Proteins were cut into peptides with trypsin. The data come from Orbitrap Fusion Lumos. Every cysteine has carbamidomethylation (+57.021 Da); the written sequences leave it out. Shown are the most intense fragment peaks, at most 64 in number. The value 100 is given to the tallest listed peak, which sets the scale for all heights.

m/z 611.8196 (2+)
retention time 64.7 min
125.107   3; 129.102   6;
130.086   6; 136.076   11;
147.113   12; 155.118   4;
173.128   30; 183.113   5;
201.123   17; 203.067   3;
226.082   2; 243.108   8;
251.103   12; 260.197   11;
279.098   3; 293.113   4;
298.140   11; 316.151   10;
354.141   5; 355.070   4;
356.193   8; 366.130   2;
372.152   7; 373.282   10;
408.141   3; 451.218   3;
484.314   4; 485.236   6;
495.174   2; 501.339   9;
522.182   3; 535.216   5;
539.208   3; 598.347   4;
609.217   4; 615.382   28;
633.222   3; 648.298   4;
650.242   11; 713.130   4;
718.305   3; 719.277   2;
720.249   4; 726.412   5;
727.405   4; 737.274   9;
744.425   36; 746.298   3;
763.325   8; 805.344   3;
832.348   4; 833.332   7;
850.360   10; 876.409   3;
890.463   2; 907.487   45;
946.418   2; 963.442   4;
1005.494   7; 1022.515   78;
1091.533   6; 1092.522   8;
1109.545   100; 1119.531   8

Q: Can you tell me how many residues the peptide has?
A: Length: 10 residues.

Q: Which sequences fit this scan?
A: LSDYENQLLK (99%)

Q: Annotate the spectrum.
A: [(129.102, "y1-H2O+"), (130.086, "y1-NH3+"), (136.076, "imm. Y"), (147.113, "y1+"), (173.128, "a2+"), (183.113, "b2-H2O+"), (201.123, "b2+"), (203.067, "internal SD"), (243.108, "internal NQ"), (251.103, "internal DY-CO"), (260.197, "y2+"), (279.098, "internal DY"), (293.113, "internal YE"), (298.140, "b3-H2O+"), (316.151, "b3+"), (354.141, "internal ENQ-H2O"), (356.193, "internal NQL"), (366.130, "internal SDY"), (372.152, "internal ENQ"), (373.282, "y3+"), (408.141, "internal DYE"), (484.314, "y4-NH3+"), (485.236, "internal ENQL"), (495.174, "internal SDYE"), (501.339, "y4+"), (522.182, "internal DYEN"), (535.216, "internal YENQ"), (615.382, "y5+"), (726.412, "y6-H2O+"), (727.405, "y6-NH3+"), (744.425, "y6+"), (832.348, "b7-H2O+"), (833.332, "b7-NH3+"), (850.360, "b7+"), (890.463, "y7-NH3+"), (907.487, "y7+"), (946.418, "b8-NH3+"), (963.442, "b8+"), (1005.494, "y8-NH3+"), (1022.515, "y8+"), (1091.533, "y9-H2O+"), (1092.522, "y9-NH3+"), (1109.545, "y9+")]